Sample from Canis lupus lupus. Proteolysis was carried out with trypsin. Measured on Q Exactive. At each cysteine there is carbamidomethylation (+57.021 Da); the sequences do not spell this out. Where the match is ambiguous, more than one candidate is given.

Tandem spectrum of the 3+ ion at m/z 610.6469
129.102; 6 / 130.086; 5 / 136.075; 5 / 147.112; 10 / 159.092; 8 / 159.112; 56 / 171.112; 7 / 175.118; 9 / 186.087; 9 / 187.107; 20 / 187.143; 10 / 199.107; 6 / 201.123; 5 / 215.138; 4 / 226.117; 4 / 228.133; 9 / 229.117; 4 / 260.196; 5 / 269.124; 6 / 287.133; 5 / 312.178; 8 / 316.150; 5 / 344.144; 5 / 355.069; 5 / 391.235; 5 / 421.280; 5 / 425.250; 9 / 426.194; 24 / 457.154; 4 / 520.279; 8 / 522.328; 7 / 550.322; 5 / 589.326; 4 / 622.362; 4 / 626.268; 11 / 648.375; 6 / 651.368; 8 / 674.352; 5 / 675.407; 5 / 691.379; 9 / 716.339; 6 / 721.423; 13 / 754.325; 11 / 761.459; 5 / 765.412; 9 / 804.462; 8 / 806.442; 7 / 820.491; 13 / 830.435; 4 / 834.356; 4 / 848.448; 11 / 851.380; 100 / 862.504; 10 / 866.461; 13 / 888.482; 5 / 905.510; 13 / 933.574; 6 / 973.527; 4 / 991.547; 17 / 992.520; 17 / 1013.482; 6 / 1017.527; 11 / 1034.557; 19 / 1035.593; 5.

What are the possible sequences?
TPPLLENTLPQCYQR
Assignment confidence: almost certain, 99%
Also possible: none close

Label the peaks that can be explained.
y1 (175.12); y4 (626.27); y5 (754.33); y6 (851.38); y6^2+ (426.19); b2 (199.11); b5 (522.33); b6 (651.37); b7 (765.41); b8 (866.46); y6-17 (834.36); b4-18 (391.24); b8-18 (848.45); a2 (171.11); int. PPLL (421.28); int. PPLLE (550.32); Imm-Y (136.08)

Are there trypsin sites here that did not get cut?
Zero.

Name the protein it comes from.
Zinc transporter (SLC30A7, A0A8C0PR71), residues 297 to 311.

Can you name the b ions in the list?
b2, b5, b6, b7 and b8.